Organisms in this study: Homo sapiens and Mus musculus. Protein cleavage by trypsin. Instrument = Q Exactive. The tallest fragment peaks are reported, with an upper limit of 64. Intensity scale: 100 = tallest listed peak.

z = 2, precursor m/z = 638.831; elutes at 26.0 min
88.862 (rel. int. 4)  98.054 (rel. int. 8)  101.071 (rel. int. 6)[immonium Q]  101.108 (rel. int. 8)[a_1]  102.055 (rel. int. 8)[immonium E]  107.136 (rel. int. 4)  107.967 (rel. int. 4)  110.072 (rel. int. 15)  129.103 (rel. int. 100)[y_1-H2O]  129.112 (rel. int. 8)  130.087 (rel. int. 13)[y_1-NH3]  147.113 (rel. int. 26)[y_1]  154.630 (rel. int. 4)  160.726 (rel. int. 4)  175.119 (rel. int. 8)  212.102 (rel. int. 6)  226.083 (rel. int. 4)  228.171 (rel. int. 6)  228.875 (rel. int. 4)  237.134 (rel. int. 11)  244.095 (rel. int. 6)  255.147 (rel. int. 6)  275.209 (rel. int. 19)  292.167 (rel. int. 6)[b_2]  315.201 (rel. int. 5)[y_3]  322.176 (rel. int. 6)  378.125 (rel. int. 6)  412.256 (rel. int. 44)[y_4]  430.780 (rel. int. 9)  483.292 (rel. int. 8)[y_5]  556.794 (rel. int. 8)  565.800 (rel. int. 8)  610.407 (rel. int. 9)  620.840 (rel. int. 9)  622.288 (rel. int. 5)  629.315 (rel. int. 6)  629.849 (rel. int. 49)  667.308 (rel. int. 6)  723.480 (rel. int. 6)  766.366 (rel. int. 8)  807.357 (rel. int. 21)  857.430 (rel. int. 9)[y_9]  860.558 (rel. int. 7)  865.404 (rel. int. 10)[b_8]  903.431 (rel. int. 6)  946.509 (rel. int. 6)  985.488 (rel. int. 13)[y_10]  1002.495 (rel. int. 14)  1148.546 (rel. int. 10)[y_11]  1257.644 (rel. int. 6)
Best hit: KYQASSEAPPAK
Certainty: 99%
Close rivals: -
PTMs: none | Elemental formula: C56H89N15O19 | Calculated mass: 1275.6459 Da | Matched intensity: 46% | Bonds covered: 7 of 11 | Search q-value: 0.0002 | Source protein: ATP-dependent DNA helicase DDX31 (DDX31, Q9H8H2) | Species: Homo sapiens | Precursor neutral mass: 1275.647 Da | Order not fixed by the main ion series: A4-E7, P10-A11
Probably mixed in: ETGEHLVHVKK, 2+, precursor 638.85. Ions: y_2 275.21, y_5 610.41, b_6 667.31, b_8 903.43, b_9 1002.50